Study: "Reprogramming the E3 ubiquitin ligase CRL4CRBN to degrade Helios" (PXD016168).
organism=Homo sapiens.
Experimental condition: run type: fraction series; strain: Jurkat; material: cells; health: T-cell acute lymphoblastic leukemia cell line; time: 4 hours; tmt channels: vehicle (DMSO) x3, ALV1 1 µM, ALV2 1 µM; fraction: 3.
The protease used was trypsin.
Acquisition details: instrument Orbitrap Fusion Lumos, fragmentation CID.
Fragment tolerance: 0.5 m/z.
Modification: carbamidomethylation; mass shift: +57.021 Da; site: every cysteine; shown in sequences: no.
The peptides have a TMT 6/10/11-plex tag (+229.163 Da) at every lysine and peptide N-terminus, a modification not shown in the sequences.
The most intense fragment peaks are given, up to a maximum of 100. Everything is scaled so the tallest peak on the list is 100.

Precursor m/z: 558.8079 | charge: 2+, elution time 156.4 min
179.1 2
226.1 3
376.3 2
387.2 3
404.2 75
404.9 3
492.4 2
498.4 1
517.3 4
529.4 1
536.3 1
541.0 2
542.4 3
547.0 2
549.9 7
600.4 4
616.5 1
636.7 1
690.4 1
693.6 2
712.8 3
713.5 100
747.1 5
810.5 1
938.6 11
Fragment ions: 713.5 b4, 404.2 y3, 938.6 b6, 549.9 p-H2O++, 600.4 b3, 517.3 y4, 387.2 y3-NH3, 179.1 y1, 529.4 b2, 810.5 b5
Candidate peptides:
1) LWALPQC (high, 99%)
PTMs: only the fixed ones
Elemental formula: C49[13C]4H82N11[15N]O12S
Calculated mass: 1115.6000 Da
Cleavages seen: 5 of 6
Organism: Homo sapiens